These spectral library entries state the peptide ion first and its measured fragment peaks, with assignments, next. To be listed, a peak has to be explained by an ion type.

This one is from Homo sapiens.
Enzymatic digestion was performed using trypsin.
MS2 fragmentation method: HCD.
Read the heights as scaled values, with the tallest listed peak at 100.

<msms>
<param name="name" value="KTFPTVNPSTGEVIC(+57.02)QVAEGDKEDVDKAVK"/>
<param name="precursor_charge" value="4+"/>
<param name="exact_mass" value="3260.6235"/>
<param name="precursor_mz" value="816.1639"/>
<MZ>788.4296 895.9321 952.4745 129.1021 674.3873 1403.7012 445.3132 289.0965 1095.0391 1203.6183 1002.0068 1145.5612 317.2179 1259.6272 1358.6919 702.3535 575.3185 377.2181 388.1646 288.1189 286.1392 751.8889 185.1647 1332.6702 659.4070 771.4048 1502.7675 246.1805 972.5145 147.1129 887.4141 213.1594 1066.5251 187.0710 268.1287 133.0431 528.2780 412.2193 602.3113 501.2475 472.2042 954.4968 806.9067 903.4708</MZ>
<ab>100 90 66 61 53 47 45 44 38 34 33 33 33 32 30 28 27 22 22 21 21 21 21 20 20 20 19 19 18 18 18 18 18 17 17 17 17 17 16 16 16 16 15 15</ab>
<annotation>"b7" "y16²⁺" "y17²⁺" "y1-H2O" "b6" "y13" "y4" "internal C(+57.02)Q" "y20²⁺" "y11" "y18²⁺" "y21²⁺" "y3" "b12" "b13" "y13²⁺" "b5" "b3" "internal C(+57.02)QV" "internal TGE" "internal PST" "y14²⁺" "internal VI-CO" "y12" "y6" "b7-NH3" "y14" "y2" "b9" "y1" "y16-NH3²⁺" "internal VI" "y19²⁺" "internal GE" "internal PST-H2O" "immonium C(cam)" "b10-H2O²⁺" "internal PTVN" "y11²⁺" "internal VIC(+57.02)Q" "internal PSTGE" "b9-H2O" "y15-H2O²⁺" "y8"</annotation>
</msms>
ID confidence: 0.99